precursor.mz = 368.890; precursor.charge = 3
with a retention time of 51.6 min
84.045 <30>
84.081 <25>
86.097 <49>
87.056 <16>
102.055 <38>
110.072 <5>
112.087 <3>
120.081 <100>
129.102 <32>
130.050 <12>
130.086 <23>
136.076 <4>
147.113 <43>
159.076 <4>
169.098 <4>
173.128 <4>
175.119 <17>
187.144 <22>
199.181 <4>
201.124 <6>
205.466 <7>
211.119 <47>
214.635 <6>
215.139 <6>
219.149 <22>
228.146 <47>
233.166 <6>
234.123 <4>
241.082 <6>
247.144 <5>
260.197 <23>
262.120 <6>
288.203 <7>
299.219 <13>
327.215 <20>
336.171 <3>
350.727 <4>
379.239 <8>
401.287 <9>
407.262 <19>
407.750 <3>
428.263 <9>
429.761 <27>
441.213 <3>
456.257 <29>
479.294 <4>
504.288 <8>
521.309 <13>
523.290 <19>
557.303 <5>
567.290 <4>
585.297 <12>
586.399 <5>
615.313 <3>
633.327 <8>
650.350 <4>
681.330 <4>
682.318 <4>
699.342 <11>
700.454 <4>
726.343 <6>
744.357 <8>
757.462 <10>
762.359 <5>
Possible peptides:
  FVTGNK[+57.0215]ILR - 0.75
Precursor neutral mass: 1103.648 Da
Ions assigned: 175.119 is y1; 288.203 is y2; 401.287 is y3; 586.399 is y4; 350.727 is y5^2+; 757.462 is y6; 379.239 is y6^2+; 429.761 is y7^2+; 479.294 is y8^2+; 247.144 is b2; 219.149 is a2; 86.097 is imm(L/I); 87.056 is imm(N); 112.087 is imm(R-NH3); 120.081 is imm(F)

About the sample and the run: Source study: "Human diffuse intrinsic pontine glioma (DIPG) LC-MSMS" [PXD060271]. The sample originates from Homo sapiens. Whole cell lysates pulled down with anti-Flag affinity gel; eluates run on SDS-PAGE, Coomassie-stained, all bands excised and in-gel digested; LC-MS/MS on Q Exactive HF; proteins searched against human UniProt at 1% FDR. Recorded for this sample: material: cells; extract: anti-Flag immunoprecipitation. Cleaved with trypsin. Instrument: Q Exactive HF (fragmentation by HCD).